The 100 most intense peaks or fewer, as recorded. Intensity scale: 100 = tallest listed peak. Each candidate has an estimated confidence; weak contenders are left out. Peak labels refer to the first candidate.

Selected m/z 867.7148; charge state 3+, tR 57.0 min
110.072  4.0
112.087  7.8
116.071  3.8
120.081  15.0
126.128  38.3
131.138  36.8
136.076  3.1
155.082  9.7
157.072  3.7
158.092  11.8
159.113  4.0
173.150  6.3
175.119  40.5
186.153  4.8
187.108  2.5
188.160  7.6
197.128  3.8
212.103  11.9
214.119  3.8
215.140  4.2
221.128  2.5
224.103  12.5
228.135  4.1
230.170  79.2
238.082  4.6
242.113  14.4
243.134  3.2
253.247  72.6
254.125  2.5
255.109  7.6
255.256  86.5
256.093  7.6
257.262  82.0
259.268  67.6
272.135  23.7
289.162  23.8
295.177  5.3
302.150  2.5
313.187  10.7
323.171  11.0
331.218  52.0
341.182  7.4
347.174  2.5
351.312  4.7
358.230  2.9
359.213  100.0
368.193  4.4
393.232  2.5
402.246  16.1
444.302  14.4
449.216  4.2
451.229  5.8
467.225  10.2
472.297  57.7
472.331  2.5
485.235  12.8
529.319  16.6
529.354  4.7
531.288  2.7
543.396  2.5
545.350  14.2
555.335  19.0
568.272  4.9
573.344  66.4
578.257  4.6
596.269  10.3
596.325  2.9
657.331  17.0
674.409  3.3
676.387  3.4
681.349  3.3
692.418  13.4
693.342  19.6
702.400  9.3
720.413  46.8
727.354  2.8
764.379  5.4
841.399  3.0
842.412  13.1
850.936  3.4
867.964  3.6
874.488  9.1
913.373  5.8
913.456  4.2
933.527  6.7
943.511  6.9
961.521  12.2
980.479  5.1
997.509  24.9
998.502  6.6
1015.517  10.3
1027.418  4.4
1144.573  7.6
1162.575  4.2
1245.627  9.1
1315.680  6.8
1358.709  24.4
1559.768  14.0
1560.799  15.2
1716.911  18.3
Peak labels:
m/z 175.119: y1
m/z 289.162: y2
m/z 842.412: y7
m/z 913.456: y8
m/z 393.232: b1
m/z 693.342: b4
m/z 764.379: b5
m/z 913.373: b6
m/z 1027.418: b7
m/z 158.092: y1-NH3
m/z 272.135: y2-NH3
m/z 727.354: y6-H2O
m/z 112.087: Imm-R-NH3
m/z 120.081: Imm-F
m/z 136.076: Imm-Y
m/z 230.170: cleaved tag
m/z 126.128: reporter
m/z 131.138: reporter
Proposed sequence: [+229.1629]-YGQDAC[+45.9877]NVGDEGGFAPNVQDNR
Chance of being right: 70%
Next best: other (prob. 30%)

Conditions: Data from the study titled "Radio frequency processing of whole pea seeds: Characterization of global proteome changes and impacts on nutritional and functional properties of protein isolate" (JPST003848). The sample is from Lathyrus oleraceus subsp. oleraceus. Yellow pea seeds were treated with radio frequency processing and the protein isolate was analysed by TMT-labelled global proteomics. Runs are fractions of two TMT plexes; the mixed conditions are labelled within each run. enzyme=trypsin. The instrument was Q Exactive.